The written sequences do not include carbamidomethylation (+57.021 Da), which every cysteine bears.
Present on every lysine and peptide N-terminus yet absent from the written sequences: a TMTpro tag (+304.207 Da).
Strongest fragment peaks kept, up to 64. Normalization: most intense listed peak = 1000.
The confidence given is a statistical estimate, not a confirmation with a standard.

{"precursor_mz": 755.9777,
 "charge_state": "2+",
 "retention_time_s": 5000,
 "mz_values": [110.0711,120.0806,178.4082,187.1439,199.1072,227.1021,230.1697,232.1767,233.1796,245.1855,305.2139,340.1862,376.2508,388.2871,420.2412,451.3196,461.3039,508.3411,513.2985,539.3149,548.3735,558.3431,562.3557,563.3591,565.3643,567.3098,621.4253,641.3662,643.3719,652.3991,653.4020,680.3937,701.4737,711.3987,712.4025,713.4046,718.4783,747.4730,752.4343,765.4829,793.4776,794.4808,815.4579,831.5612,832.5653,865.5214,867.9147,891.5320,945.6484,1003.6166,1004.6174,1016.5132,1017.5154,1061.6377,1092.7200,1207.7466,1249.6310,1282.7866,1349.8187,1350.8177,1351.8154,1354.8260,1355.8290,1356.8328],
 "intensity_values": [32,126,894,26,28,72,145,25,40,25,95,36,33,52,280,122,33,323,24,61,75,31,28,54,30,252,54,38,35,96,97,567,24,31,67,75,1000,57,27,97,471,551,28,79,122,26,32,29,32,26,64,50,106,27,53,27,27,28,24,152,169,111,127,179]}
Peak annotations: y4+ = 718.4783, b3+ = 680.3937, b4+ = 793.4776, y2+ = 508.3411, b1+ = 420.2412, b2+ = 567.3098, immonium F = 120.0806, y1+ = 451.3196, a4+ = 765.4829, a3+ = 652.3991, cleaved tag = 305.2139, y5+ = 831.5612, a2+ = 539.3149, y3+ = 621.4253, b6+ = 1003.6166
Proposed peptides:
  DFLIPIGK - 99%
Formula: C60[13C]14H121N11[15N]4O17; Calculated monoisotopic mass: 1509.9416 Da; Mass error: -0.5 ppm; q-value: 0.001; From protein: Pyruvate dehydrogenase E1 component subunit beta, mitochondrial (PDHB, P11177); Protein's organism: Homo sapiens; Stretches of unproven order: none

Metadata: The sample was obtained from Homo sapiens. Proteins were proteolysed with trypsin. The fragmentation method was HCD, and the measurements were made on Orbitrap Fusion Lumos.